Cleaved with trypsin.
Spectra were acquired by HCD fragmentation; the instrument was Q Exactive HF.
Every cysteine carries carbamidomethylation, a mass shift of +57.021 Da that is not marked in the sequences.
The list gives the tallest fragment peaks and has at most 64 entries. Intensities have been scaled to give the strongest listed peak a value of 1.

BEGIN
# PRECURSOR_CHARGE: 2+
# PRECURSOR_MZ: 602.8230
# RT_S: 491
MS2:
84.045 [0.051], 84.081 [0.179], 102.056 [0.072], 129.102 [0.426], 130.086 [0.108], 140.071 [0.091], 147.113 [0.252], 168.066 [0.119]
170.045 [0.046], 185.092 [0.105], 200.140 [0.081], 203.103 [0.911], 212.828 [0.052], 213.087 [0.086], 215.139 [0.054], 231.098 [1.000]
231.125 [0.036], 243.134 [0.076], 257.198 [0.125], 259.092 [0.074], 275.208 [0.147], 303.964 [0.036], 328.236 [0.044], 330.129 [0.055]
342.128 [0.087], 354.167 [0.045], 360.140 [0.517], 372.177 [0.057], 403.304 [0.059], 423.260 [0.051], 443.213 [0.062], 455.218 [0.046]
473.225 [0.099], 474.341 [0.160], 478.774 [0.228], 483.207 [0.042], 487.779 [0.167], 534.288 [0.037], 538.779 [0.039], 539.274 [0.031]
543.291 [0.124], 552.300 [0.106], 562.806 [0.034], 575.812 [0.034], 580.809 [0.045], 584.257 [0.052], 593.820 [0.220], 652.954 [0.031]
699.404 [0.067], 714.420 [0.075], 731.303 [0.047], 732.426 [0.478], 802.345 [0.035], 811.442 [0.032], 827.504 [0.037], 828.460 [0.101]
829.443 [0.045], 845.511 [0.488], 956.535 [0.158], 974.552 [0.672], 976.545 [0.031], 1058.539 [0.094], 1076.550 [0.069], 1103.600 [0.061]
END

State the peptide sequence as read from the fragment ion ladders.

At charge 2+, a precursor m/z of 602.8230 gives a neutral mass of 1203.631 Da.

Start at 19.018 (water plus a proton) and follow the y series from the C-terminus:
y1 147.113: +128.095 = K
y2 275.208: +128.095 = K
y3 403.304: +128.096 = K
y4 474.341: +71.037 = A
y6 732.426: +258.085 = maybe E + E
y7 845.511: +113.085 = L/I
y8 974.552: +129.041 = E
y9 1103.600: +129.048 = E
Mass difference, last y ion to MH+: 101.04 = T

b series, read from the N-terminus, starting from a proton (1.007):
b2 231.098: +230.091 = a gap that fits E + T, or M + V (order open)
b3 360.140: +129.042 = E
b4 473.225: +113.085 = L/I
b6 731.303: +258.078 = maybe E + E
b7 802.345: +71.042 = A
b9 1058.539: +256.194 = maybe K + K
Difference between MH+ less water and the last b ion: 128.09 = K

So far the sequence reads TEEL[258.078 Da]AKKK, with masses in place of the unread parts. Each L may be isoleucine.

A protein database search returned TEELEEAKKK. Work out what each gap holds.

Gap 258.078 -> EE (258.085)
Total: 1203.635 Da calculated, 1203.631 Da from the precursor.

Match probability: 0.99
Explained peaks:
  231.098 b2
  203.103 a2
  974.552 y8
  360.140 b3
  845.511 y7
  732.426 y6
  129.102 y1-H2O
  147.113 y1
  478.774 y8-H2O(2+)
  593.820 precursor-H2O(2+)
  84.081 K-NH3 immonium
  487.779 y8(2+)
  474.341 y4
  956.535 y8-H2O
  275.208 y2
  257.198 y2-H2O
  543.291 y9-H2O(2+)
  130.086 y1-NH3
  552.300 y9(2+)
  473.225 b4
  1058.539 b9
  342.128 b3-H2O
  213.087 b2-H2O
  200.140 AK internal
  243.134 EL internal
  714.420 y6-H2O
  259.092 EE internal
  102.056 E immonium
  443.213 LEEA internal
  1103.600 y9
  403.304 y3
  372.177 EEL internal
  330.129 EEA internal
  215.139 EL-CO internal
  584.257 b5-H2O
  423.260 y7(2+)
  84.045 E-H2O immonium
  731.303 b6
  455.218 b4-H2O
  354.167 EEL-H2O internal
  328.236 AKK internal
  827.504 y7-H2O
  802.345 b7